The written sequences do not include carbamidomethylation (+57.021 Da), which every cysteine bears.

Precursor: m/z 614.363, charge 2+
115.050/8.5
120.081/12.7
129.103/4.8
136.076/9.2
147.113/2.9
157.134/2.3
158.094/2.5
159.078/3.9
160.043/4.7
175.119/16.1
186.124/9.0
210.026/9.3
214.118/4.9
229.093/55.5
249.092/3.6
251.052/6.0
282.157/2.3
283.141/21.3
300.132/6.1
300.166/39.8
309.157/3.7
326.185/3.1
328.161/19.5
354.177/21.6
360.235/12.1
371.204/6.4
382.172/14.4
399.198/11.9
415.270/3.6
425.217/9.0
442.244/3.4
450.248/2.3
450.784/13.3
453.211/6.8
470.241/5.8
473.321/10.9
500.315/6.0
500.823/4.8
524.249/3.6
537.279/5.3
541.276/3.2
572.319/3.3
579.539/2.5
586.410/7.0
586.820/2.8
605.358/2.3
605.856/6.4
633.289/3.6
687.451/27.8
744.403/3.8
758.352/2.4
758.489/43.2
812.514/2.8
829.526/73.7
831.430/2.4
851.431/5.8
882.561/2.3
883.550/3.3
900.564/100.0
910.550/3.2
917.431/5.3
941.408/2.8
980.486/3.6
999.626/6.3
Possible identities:
- GGNVAAATLIGKR (prob. 0.99)
PTMs: none; Formula: C52H94N18O16; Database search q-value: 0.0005; Species: Burkholderia thailandensis
Annotation:
115.050/8.5 (b2)
120.081/12.7 (?)
129.103/4.8 (?)
136.076/9.2 (?)
147.113/2.9 (?)
157.134/2.3 (?)
158.094/2.5 (y1-NH3)
159.078/3.9 (?)
160.043/4.7 (?)
175.119/16.1 (y1)
186.124/9.0 (int(GK))
210.026/9.3 (?)
214.118/4.9 (int(NV))
229.093/55.5 (b3)
249.092/3.6 (?)
251.052/6.0 (?)
282.157/2.3 (?)
283.141/21.3 (?)
300.132/6.1 (?)
300.166/39.8 (a4)
309.157/3.7 (?)
326.185/3.1 (?)
328.161/19.5 (b4)
354.177/21.6 (?)
360.235/12.1 (y3)
371.204/6.4 (a5)
382.172/14.4 (b5-NH3)
399.198/11.9 (b5)
415.270/3.6 (y8 2+)
425.217/9.0 (?)
442.244/3.4 (a6)
450.248/2.3 (?)
450.784/13.3 (y9 2+)
453.211/6.8 (b6-NH3)
470.241/5.8 (b6)
473.321/10.9 (y4)
500.315/6.0 (y10 2+)
500.823/4.8 (?)
524.249/3.6 (b7-NH3)
537.279/5.3 (?)
541.276/3.2 (b7)
572.319/3.3 (?)
579.539/2.5 (?)
586.410/7.0 (y5)
586.820/2.8 (?)
605.358/2.3 (parent-H2O 2+)
605.856/6.4 (parent-NH3 2+)
633.289/3.6 (?)
687.451/27.8 (y6)
744.403/3.8 (?)
758.352/2.4 (?)
758.489/43.2 (y7)
812.514/2.8 (?)
829.526/73.7 (y8)
831.430/2.4 (?)
851.431/5.8 (?)
882.561/2.3 (y9-H2O)
883.550/3.3 (?)
900.564/100.0 (y9)
910.550/3.2 (?)
917.431/5.3 (?)
941.408/2.8 (?)
980.486/3.6 (?)
999.626/6.3 (y10)

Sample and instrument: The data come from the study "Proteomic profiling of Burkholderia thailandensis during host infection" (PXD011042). The study's record names Homo sapiens and Burkholderia thailandensis. Sample details: extract: total lysate (input); fraction: gel band 9. The proteins had been digested by trypsin. The mass spectrometer was Q Exactive.